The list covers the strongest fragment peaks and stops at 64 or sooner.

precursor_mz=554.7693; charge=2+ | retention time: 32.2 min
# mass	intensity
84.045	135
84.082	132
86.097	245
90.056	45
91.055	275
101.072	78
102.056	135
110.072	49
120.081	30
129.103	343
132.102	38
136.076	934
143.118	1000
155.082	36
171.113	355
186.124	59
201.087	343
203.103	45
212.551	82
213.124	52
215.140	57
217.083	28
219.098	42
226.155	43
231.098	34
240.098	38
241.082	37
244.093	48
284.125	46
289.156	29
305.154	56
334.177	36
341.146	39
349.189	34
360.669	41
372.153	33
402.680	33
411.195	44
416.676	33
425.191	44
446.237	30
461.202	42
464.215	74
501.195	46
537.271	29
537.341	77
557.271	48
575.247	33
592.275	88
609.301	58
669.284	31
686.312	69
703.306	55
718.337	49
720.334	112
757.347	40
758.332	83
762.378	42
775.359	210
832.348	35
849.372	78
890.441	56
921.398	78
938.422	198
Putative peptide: GLYGKDQQEA
Reliability: secure, 99%
Alternative assignments: -
Share of listed intensity explained: 67%
Bonds covered: 6 of 9
Protein: Glutathione S-transferase P (GSTP1, P09211)
Position in protein: 78-87
Order not fixed by the main ion series: G1-L2, K5-Q7
Peak identities:
ion	m/z
a2	143.118
Y immonium	136.076
b2	171.113
y2-H2O	201.087
L/I immonium	86.097
y7	775.359
y8	938.422
E immonium	102.056
E-H2O immonium	84.045
K-NH3 immonium	84.082
y7-NH3	758.332
Q immonium	101.072
y8-NH3	921.398
YGKD internal	464.215
GK internal	186.124
b8	890.441
y6	718.337
DQ internal	244.093
DQQE internal	501.195
y1	90.056
b7	762.378
y2	219.098
y8-NH3(2+)	461.202
y7-H2O	757.347
b3	334.177
YGK internal	349.189
DQQ internal	372.153

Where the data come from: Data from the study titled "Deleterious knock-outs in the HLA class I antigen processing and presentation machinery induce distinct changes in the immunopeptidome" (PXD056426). Source species: Homo sapiens. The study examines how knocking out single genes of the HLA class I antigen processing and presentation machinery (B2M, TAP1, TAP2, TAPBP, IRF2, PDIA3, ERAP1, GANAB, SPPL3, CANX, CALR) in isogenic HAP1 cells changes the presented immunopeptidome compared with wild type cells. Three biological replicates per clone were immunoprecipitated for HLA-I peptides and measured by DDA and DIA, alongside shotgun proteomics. Sample details: strain: HAP1; material: cultured cells; extract: HLA class I immunopeptides (W6/32 immunoprecipitation). Protease: none. Recorded with HCD fragmentation (instrument: Q Exactive HF).